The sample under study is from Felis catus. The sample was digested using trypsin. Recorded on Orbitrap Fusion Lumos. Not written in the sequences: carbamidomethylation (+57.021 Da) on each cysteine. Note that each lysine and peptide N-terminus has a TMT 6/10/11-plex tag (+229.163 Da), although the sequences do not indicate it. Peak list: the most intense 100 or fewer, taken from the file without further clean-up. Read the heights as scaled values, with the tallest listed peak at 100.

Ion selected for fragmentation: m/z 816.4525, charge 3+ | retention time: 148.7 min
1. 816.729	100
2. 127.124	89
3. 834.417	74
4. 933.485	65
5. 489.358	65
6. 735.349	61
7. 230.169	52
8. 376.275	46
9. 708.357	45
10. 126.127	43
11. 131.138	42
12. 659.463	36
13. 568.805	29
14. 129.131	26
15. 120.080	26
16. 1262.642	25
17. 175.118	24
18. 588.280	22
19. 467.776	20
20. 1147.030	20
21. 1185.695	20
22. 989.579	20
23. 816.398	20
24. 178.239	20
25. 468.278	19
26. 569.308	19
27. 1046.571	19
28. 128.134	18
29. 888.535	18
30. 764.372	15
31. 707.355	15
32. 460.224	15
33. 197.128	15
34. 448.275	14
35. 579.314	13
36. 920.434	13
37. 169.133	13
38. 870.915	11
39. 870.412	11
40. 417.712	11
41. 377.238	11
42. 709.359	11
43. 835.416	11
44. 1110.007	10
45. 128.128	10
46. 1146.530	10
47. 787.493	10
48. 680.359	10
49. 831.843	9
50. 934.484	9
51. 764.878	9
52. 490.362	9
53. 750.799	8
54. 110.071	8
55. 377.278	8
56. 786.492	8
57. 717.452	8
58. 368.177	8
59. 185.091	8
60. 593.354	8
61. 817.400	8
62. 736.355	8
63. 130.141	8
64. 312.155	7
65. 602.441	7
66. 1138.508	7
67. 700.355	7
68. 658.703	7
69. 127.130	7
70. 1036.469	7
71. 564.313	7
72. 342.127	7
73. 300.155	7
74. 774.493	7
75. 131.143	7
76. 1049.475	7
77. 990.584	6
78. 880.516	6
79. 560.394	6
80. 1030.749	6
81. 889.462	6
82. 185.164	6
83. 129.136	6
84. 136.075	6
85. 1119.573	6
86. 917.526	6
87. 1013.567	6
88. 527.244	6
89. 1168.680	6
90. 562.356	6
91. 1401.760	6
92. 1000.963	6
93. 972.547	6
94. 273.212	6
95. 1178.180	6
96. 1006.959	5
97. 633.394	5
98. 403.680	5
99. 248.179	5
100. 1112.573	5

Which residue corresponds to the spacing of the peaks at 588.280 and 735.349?
Subtraction gives 147.069, which matches the residue mass of phenylalanine (F) (147.068).

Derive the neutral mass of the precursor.
Result 2446.336 Da; calc: (m/z − 1.00728) × 3.

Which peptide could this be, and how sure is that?
DDQFVVITDPVTNDGILK (confidence 0.99)

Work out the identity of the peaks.
127.124 -> tag reporter; 834.417 -> b5; 933.485 -> b6; 489.358 -> y2; 735.349 -> b4; 230.169 -> intact tag; 376.275 -> y1; 126.127 -> tag reporter; 131.138 -> tag reporter; 659.463 -> y4; 129.131 -> tag reporter; 120.080 -> imm(F); 1262.642 -> b9; 588.280 -> b3; 1185.695 -> y9; 989.579 -> y7; 1046.571 -> b7; 128.134 -> tag reporter; 888.535 -> y6; 707.355 -> a4; 460.224 -> b2; 197.128 -> internal PV; 169.133 -> internal PV-CO; 835.416 -> b5 isotope; 128.128 -> tag reporter; 934.484 -> b6 isotope; 490.362 -> y2 isotope; 377.278 -> y1 isotope; 593.354 -> y9^2; 736.355 -> b4 isotope; 130.141 -> tag reporter; 312.155 -> internal DPV; 602.441 -> y3; 127.130 -> tag reporter; 774.493 -> y5; 131.143 -> tag reporter; 990.584 -> y7 isotope; 129.136 -> tag reporter; 527.244 -> internal PVTND; 1168.680 -> y9-NH3; 972.547 -> y7-NH3

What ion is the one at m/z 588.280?
The identity of the m/z 588.280 peak is b3: the first 3 residues (DDQ), charge 1+.

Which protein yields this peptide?
Cadherin-1 (CDH1, A0ABI7W4I5), residues 397 to 414.

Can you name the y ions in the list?
y1, y2, y3, y4, y5, y6, y7 and y9.

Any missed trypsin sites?
It has none.